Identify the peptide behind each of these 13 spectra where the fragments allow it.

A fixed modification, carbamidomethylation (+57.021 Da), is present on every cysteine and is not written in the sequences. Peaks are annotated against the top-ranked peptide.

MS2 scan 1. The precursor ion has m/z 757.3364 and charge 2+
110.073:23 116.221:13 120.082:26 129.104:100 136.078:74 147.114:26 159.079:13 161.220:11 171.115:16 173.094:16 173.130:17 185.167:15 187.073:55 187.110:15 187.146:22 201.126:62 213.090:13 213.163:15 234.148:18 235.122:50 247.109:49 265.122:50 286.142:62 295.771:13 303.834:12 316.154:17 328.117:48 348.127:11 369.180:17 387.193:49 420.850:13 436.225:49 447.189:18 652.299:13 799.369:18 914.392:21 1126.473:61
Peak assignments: none made
Potential peptides: no reliable match

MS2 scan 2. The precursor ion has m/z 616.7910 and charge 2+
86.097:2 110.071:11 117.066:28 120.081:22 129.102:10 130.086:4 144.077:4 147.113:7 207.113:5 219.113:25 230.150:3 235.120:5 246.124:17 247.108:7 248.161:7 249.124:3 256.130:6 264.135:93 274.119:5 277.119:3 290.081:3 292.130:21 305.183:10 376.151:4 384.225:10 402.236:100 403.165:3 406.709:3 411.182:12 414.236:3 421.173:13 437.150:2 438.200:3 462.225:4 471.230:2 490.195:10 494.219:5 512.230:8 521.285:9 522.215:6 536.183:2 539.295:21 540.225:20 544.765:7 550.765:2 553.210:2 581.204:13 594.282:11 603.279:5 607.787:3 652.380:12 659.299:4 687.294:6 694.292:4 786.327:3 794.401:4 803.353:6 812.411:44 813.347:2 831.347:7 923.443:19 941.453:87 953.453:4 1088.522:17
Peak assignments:
mz,ion
147.113,y(1)
941.453,y(6)
471.230,y(6)++
1088.522,y(7)
544.765,y(7)++
292.130,b(3)
129.102,y(1)-H2O
130.086,y(1)-NH3
274.119,b(3)-H2O
117.066,a(2)
264.135,a(3)
607.787,prec-H2O++
86.097,immonium L/I
120.081,immonium F
Potential peptides:
#1 GSFFY(+79.97)KIYK	moderate, 75%
#2 GSFFYKIY(+79.97)K	very low, 25%

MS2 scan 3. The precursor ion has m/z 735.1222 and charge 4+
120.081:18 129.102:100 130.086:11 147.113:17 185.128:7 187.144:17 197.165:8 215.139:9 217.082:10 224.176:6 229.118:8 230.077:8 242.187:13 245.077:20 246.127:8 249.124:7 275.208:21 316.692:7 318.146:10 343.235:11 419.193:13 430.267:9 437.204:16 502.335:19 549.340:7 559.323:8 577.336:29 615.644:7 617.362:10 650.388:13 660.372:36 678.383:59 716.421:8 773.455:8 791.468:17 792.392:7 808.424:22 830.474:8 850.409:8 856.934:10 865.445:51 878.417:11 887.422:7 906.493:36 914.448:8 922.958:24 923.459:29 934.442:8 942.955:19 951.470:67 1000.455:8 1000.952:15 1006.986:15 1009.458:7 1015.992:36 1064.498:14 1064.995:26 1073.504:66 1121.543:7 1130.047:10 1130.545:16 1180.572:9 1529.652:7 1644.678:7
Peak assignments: none made
Potential peptides: no peptide assigned

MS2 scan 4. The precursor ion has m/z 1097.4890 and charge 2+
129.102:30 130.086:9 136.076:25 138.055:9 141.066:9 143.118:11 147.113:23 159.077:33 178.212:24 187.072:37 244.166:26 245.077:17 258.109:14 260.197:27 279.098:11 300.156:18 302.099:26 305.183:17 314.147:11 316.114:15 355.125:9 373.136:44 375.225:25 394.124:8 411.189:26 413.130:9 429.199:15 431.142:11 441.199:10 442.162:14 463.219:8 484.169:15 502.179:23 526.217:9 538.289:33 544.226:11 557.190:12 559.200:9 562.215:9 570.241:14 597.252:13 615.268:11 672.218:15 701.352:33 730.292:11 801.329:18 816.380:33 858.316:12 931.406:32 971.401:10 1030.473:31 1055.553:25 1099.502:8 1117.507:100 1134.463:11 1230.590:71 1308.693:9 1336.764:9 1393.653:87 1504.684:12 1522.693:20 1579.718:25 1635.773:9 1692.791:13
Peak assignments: none made
Potential peptides: no reliable match

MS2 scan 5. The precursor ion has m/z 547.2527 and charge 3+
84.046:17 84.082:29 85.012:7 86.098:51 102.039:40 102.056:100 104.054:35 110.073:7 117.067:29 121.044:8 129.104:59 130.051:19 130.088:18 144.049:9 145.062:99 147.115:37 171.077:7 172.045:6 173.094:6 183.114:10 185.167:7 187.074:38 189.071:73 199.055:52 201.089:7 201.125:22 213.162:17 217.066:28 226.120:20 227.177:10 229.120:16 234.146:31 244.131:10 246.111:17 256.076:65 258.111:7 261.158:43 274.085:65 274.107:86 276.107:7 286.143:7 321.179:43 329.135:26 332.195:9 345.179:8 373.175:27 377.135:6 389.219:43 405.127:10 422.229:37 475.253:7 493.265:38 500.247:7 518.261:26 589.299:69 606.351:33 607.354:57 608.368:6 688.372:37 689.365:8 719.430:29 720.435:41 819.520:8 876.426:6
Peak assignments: none made
Potential peptides: none found

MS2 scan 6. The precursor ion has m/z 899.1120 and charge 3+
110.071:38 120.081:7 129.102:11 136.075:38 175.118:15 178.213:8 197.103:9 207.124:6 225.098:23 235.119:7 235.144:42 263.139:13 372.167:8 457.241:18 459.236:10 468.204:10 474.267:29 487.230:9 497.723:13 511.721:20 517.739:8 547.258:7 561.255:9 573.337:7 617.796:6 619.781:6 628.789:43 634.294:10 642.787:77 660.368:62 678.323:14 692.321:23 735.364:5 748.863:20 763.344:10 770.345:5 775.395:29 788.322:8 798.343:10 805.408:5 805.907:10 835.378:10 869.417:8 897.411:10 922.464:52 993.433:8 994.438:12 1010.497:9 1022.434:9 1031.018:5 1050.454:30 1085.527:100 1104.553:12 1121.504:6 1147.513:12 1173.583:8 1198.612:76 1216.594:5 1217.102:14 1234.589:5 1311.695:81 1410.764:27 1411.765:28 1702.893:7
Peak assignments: none made
Potential peptides: unidentified

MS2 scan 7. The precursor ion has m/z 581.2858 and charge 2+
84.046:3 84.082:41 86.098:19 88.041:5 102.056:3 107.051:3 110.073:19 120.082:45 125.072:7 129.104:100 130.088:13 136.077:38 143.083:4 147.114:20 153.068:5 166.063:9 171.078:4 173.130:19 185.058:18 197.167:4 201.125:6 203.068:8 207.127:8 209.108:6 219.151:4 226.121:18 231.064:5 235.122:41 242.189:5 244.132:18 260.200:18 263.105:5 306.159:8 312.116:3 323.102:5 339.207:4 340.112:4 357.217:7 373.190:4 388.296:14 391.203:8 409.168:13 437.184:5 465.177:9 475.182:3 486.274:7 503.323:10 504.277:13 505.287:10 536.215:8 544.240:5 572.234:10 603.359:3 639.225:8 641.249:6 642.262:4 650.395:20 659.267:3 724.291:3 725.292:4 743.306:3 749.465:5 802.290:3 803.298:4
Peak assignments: none made
Potential peptides: not identified

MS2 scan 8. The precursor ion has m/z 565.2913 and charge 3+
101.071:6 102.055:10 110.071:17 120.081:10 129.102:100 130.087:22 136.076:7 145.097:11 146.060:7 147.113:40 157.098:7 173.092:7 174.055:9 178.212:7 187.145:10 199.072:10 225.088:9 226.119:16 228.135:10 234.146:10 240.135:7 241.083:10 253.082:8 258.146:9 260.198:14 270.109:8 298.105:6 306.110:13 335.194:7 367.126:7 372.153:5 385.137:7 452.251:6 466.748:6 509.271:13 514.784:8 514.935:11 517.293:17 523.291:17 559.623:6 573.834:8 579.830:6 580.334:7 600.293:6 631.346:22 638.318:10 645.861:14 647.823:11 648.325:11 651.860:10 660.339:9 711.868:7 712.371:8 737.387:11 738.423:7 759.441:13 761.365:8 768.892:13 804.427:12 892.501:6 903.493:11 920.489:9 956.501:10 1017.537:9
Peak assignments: none made
Potential peptides: none found

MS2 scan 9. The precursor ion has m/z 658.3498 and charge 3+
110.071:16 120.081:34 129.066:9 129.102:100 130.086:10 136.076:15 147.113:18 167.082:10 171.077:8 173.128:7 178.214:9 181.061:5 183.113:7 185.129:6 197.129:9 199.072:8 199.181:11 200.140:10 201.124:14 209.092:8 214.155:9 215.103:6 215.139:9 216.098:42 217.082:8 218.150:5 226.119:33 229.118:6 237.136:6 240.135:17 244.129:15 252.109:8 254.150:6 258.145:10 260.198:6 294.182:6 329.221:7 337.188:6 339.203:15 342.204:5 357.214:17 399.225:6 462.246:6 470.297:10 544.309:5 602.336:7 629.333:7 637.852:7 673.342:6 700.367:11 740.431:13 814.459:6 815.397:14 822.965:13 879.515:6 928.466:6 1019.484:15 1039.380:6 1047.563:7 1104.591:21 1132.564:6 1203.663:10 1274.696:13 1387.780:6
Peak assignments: none made
Potential peptides: none found

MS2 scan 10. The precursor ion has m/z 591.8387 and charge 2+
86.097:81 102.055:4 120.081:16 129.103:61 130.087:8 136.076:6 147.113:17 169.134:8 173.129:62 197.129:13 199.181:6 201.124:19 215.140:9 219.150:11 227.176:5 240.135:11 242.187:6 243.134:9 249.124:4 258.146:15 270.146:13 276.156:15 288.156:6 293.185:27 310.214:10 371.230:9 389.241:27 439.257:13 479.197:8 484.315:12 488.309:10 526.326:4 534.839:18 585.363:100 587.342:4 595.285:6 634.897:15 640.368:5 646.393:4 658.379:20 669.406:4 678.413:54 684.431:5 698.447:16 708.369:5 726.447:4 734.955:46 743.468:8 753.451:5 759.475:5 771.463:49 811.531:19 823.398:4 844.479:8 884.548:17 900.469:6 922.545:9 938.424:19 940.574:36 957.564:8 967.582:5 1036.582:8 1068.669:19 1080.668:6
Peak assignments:
mz,ion
147.113,y(1)
276.156,y(2)
389.241,y(3)
258.146,b(2)
371.230,b(3)
484.315,b(4)
129.103,y(1)-H2O
130.087,y(1)-NH3
240.135,b(2)-H2O
86.097,immonium L/I
102.055,immonium E
Potential peptides:
#1 KEIIT(+79.97)KIEK isolated at M+1	very high, 99%
Modifications: phosphorylation on T5 | Bond coverage: 6 of 8 | Order taken from the database: K1-E2, T5-K6

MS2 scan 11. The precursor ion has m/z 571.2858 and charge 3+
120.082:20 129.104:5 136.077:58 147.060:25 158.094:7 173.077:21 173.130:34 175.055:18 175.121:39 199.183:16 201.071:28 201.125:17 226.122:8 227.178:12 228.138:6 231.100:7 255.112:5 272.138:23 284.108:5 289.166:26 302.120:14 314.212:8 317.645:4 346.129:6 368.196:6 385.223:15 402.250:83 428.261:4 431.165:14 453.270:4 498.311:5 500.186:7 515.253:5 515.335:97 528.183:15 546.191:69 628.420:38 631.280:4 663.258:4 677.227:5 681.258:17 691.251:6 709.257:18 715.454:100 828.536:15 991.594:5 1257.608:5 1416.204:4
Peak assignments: none made
Potential peptides: no peptide assigned

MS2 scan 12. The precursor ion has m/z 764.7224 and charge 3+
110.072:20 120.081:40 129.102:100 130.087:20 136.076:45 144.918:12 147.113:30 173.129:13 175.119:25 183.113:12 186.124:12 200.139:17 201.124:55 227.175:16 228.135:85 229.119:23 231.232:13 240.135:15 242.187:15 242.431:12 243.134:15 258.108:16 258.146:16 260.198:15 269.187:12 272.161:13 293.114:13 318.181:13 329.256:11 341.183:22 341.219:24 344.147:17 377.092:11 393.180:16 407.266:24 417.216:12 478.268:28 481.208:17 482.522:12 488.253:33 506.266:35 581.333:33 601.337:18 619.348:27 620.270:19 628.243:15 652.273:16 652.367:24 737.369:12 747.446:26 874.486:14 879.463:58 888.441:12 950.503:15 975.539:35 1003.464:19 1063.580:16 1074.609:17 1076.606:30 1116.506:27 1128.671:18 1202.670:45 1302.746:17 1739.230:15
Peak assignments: none made
Potential peptides: unknown

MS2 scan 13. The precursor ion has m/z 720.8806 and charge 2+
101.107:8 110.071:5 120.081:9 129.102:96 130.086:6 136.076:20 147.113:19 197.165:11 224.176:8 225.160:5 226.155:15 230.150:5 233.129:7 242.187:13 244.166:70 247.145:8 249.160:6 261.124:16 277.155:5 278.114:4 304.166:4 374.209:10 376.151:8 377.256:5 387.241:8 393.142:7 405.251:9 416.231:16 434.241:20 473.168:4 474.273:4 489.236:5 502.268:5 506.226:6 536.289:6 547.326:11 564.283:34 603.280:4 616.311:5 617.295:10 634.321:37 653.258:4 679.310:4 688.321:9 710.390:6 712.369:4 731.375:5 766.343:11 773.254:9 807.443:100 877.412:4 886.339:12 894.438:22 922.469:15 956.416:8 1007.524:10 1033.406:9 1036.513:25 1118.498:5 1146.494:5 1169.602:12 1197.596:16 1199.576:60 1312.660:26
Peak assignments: none made
Potential peptides: unknown

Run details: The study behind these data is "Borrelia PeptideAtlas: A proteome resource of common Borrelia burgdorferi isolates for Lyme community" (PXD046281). Sample from Borreliella burgdorferi. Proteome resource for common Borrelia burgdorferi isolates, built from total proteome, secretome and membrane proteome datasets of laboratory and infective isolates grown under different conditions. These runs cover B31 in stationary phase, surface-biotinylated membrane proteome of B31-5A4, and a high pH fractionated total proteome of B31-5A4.